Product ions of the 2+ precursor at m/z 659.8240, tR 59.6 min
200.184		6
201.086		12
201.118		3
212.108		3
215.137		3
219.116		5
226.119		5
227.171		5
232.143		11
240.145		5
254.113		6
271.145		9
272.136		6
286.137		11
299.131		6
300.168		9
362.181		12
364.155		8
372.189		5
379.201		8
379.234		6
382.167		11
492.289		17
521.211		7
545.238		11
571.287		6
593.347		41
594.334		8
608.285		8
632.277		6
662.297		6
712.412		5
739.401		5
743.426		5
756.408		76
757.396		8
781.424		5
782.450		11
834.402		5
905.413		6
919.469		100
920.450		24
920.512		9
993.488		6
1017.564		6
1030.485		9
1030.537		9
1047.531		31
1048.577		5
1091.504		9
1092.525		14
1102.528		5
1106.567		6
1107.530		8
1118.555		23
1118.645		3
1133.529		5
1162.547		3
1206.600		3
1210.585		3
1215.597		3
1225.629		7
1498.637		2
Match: EAAQYYTLFGR
ID confidence: 0.99
Also possible: none
Modified residues: none | Formula: C61H87N15O18 | Error: -1.4 ppm | Matched intensity: 55% | Cleavages seen: 8 of 10 | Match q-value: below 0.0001 | Observed mass: 1317.633 Da | Stretches of unproven order: E1-A2, G10-R11
Explained peaks:
  201.086 b2
  215.137 internal TL
  232.143 y2
  254.113 b3-H2O
  362.181 y3-NH3
  379.201 y3
  382.167 b4-H2O
  492.289 y4
  545.238 b5-H2O
  593.347 y5
  756.408 y6
  919.469 y7
  1030.485 y8-NH3
  1047.531 y8
  1118.555 y9

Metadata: The sample was prepared from Oncorhynchus mykiss. Experimental condition: material: posterior intestinal mucosa; treatment: Yersinia ruckeri biotype 2 (A7959-11) bath exposure; time: 3 days post exposure; extract: FASP tryptic digest. The proteins had been digested by trypsin. Measured on TripleTOF 5600.